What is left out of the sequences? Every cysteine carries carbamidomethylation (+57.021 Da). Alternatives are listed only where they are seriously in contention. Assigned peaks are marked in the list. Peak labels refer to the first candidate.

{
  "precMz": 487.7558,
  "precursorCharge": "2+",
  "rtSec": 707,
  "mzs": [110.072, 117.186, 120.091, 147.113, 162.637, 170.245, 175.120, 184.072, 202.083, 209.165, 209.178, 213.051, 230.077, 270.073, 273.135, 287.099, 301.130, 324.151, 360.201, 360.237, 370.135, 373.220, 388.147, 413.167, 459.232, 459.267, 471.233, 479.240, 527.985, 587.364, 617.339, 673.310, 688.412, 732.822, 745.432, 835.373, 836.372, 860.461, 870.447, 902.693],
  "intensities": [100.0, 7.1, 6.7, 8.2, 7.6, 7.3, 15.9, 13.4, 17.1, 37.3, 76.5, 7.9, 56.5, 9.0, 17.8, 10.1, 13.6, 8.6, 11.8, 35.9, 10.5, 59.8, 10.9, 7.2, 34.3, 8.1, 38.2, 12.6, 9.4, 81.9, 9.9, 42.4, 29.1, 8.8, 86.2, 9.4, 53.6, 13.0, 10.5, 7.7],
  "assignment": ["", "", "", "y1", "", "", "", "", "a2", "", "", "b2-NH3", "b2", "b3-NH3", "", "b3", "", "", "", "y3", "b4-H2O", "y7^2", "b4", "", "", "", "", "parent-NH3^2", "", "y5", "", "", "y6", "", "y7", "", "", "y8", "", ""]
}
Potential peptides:
* NDGTVQGRK	firm
Chemical formula: C38H67N15O15
Calculated mass: 973.4941 Da
Error: +3.0 ppm
Bond coverage: 6 of 8
Organism: Homo sapiens

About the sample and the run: The sample comes from Homo sapiens. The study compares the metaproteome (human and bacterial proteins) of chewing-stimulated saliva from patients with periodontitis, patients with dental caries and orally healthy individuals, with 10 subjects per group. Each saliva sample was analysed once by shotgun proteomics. Recorded for this sample: material: stimulated saliva; extract: LysC and trypsin digest; method: nano-LC C18 reversed phase, Q Exactive HF, top12 DDA HCD. Digest: trypsin. Method used for fragmentation: HCD.